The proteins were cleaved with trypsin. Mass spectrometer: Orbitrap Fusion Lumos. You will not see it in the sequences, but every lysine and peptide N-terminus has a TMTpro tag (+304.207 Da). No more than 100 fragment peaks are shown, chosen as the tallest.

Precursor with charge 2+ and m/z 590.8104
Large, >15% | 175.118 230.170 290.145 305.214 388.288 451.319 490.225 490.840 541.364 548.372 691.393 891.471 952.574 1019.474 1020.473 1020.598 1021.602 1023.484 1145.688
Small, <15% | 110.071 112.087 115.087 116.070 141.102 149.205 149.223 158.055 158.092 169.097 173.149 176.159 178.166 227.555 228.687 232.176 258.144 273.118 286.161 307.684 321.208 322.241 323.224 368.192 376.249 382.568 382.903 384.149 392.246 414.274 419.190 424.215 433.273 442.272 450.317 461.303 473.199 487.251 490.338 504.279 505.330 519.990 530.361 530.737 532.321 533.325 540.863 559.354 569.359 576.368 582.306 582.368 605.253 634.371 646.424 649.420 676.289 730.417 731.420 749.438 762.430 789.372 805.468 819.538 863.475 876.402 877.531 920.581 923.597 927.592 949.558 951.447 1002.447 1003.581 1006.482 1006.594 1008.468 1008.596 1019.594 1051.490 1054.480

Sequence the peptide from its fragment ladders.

Given a precursor m/z of 590.8104 and a charge of 2+, the neutral mass equals 1179.606 Da.

Here is the y series, read from the C-terminus and starting from water plus a proton (19.018):
y1 175.118: +156.100 = R
y2 290.145: +115.027 = D
y3 419.190: +129.045 = E
y4 490.225: +71.035 = A
y5 605.253: +115.028 = D
y6 676.289: +71.036 = A
y7 789.372: +113.083 = L/I
From the last y ion to the intact peptide (MH+): 391.24 = S with the terminal +304.21

b ions: N-terminus first, starting mass one proton (1.007):
b1 392.246: +391.239 = S with the terminal +304.21
b2 505.330: +113.084 = L/I
b3 576.368: +71.038 = A
b4 691.393: +115.025 = D
b5 762.430: +71.037 = A
b6 891.471: +129.041 = E
Difference between MH+ less water and the last b ion: 271.13 = tentatively D + R, order unknown

With a calculated mass of 1179.606 Da, SIADAEDR is the matched peptide. The masses do not tell L from I, so that choice is not read from the ladders.

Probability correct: 99%
Fragment assignments: 112.09 immonium R-NH3 | 158.09 y1-NH3 | 175.12 y1 | 273.12 y2-NH3 | 290.15 y2 | 305.21 whole tag | 392.25 b1 | 419.19 y3 | 473.20 y4-NH3 | 490.23 y4 | 505.33 b2 | 548.37 a3 | 576.37 b3 | 605.25 y5 | 676.29 y6 | 691.39 b4 | 762.43 b5 | 789.37 y7 | 863.48 a6 | 891.47 b6